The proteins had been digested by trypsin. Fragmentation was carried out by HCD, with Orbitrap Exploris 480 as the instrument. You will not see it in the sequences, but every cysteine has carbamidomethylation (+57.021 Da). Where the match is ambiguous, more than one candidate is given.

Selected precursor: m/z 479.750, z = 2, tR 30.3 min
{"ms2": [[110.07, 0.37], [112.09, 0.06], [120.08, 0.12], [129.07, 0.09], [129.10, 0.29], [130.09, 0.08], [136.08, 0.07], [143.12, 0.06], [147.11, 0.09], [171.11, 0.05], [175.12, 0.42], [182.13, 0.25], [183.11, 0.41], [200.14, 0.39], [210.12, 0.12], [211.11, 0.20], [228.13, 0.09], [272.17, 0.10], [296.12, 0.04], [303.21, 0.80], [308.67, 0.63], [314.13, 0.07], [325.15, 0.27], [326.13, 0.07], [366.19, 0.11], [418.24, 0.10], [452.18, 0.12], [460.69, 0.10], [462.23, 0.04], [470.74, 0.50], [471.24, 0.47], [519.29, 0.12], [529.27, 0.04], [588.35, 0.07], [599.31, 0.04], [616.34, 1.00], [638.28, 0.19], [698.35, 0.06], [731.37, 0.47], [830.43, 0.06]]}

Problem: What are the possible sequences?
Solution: QVDPTDKR, 99%

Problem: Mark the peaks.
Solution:
y1: 175.12
y2: 303.21
y3: 418.24
y4: 519.29
y5: 616.34
y5 2+: 308.67
y6: 731.37
y6 2+: 366.19
y7: 830.43
b2: 228.13
y5-NH3: 599.31
b2-H2O: 210.12
b2-NH3: 211.11
b3-H2O: 325.15
b3-NH3: 326.13
b6-H2O: 638.28
a2: 200.14
parent-H2O 2+: 470.74
parent-NH3 2+: 471.24
internal DPT-H2O: 296.12
internal DPT: 314.13
imm(R-NH3): 112.09

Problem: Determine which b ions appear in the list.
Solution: b2.

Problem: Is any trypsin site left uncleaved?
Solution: It contains 1, located after K7.

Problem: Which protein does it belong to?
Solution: Oleosin S2-2 (S2, C3S7F1, Brassica napus), residues 9 to 16.